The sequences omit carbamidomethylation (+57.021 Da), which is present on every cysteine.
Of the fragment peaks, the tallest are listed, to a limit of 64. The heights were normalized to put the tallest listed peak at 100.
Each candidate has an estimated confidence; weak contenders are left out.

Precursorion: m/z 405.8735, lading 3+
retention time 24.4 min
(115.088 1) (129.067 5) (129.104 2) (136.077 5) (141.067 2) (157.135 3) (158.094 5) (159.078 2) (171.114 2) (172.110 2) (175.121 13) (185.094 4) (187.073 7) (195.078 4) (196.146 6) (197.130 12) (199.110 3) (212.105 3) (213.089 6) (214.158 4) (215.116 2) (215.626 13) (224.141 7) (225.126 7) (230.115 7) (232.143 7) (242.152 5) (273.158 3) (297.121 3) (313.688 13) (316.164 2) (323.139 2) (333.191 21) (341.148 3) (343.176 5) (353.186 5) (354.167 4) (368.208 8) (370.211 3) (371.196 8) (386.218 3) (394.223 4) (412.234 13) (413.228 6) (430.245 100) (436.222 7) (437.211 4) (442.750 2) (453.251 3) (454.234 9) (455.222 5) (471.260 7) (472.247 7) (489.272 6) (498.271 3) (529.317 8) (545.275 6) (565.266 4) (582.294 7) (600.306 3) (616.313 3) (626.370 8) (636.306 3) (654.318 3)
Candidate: QLETQADPTGR
P(correct): 0.99
Lower-ranked matches: n/a
Mods: none
Elemental formula: C49H82N16O20
Calculated monoisotopic mass: 1214.5891 Da
Error: +7.8 ppm
Cleavages seen: 9 of 10
Taxon: Homo sapiens
Order not shown by the fragments: Q1-L2
Peak assignments:
(115.088 1)[none] (129.067 5)[none] (129.104 2)[none] (136.077 5)[none] (141.067 2)[int TG-18] (157.135 3)[none] (158.094 5)[y1-17] (159.078 2)[int TG] (171.114 2)[int PT-28] (172.110 2)[none] (175.121 13)[y1] (185.094 4)[int DP-28] (187.073 7)[int AD] (195.078 4)[none] (196.146 6)[none] (197.130 12)[none] (199.110 3)[int PT] (212.105 3)[int TQ-18] (213.089 6)[int DP] (214.158 4)[a2] (215.116 2)[y2-17] (215.626 13)[y4^2+] (224.141 7)[b2-18] (225.126 7)[b2-17] (230.115 7)[int TQ] (232.143 7)[y2] (242.152 5)[b2] (273.158 3)[none] (297.121 3)[none] (313.688 13)[none] (316.164 2)[y3-17] (323.139 2)[none] (333.191 21)[y3] (341.148 3)[none] (343.176 5)[none] (353.186 5)[b3-18] (354.167 4)[b3-17] (368.208 8)[none] (370.211 3)[none] (371.196 8)[b3] (386.218 3)[none] (394.223 4)[none] (412.234 13)[y4-18] (413.228 6)[none] (430.245 100)[y4] (436.222 7)[none] (437.211 4)[none] (442.750 2)[none] (453.251 3)[none] (454.234 9)[b4-18] (455.222 5)[b4-17] (471.260 7)[none] (472.247 7)[b4] (489.272 6)[none] (498.271 3)[none] (529.317 8)[none] (545.275 6)[y5] (565.266 4)[none] (582.294 7)[b5-18] (600.306 3)[b5] (616.313 3)[y6] (626.370 8)[none] (636.306 3)[none] (654.318 3)[b6-17]

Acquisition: Sample source (organism): Homo sapiens. Proteolysis: trypsin. The fragments were produced by HCD.